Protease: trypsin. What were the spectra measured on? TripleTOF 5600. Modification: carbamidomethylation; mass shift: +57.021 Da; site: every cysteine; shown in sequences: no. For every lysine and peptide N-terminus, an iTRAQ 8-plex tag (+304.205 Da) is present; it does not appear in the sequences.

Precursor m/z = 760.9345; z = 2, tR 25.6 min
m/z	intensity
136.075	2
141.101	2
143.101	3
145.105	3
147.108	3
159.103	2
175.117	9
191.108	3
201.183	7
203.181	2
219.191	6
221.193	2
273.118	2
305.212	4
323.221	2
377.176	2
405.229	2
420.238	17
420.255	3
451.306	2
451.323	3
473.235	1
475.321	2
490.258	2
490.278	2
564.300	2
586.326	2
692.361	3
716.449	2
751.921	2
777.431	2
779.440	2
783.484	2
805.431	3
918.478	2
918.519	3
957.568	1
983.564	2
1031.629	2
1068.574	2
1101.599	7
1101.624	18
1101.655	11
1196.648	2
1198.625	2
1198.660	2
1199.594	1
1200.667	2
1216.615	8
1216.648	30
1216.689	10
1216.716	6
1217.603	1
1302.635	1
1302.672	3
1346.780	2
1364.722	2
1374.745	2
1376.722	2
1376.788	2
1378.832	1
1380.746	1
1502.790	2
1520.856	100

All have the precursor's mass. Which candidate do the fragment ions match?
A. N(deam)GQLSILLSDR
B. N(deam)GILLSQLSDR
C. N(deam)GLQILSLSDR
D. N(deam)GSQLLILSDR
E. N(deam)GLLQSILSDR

N(deam)GSQLLILSDR, labeled D. The number of matched b and y ions is 7 for A, 5 for B, 5 for C, 10 for D and 6 for E.

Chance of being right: 0.99
Annotated peaks: 175.117 = y1 | 273.118 = y2-NH3 | 305.212 = tag ion | 377.176 = y3 | 420.238 = b1 | 473.235 = y4-NH3 | 490.258 = y4 | 564.300 = b3 | 586.326 = y5-NH3 | 692.361 = b4 | 751.921 = parent-H2O^2 | 805.431 = b5 | 918.519 = b6 | 957.568 = y8 | 1101.624 = y10 | 1520.856 = parent